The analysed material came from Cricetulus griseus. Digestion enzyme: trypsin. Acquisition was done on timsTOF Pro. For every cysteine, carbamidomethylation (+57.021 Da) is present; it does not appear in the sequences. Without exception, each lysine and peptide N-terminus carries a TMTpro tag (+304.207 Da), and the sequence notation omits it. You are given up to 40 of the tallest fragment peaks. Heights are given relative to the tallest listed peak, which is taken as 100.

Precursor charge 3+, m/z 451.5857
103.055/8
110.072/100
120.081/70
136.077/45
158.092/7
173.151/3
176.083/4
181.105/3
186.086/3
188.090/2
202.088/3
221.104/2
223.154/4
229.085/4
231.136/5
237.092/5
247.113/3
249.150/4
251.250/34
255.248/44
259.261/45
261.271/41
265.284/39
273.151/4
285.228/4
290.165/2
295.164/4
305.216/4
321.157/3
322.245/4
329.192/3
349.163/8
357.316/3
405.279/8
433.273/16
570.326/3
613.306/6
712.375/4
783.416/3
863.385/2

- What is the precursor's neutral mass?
  With 1.00728 as the proton mass, (m/z − 1.00728) × 3 = 1351.735 Da.

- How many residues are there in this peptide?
  Its length is 8 residues.

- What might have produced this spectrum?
  1) QHAVFQYR 0.95

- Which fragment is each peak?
  imm H at 110.072, imm F at 120.081, imm Y at 136.077, y1-NH3 at 158.092, tag ion at 305.216, y2-NH3 at 321.157, a1 at 405.279, b1 at 433.273, b2 at 570.326, y4 at 613.306, y5 at 712.375, y6 at 783.416

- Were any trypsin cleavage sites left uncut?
  There are none.

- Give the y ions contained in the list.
  y4, y5 and y6.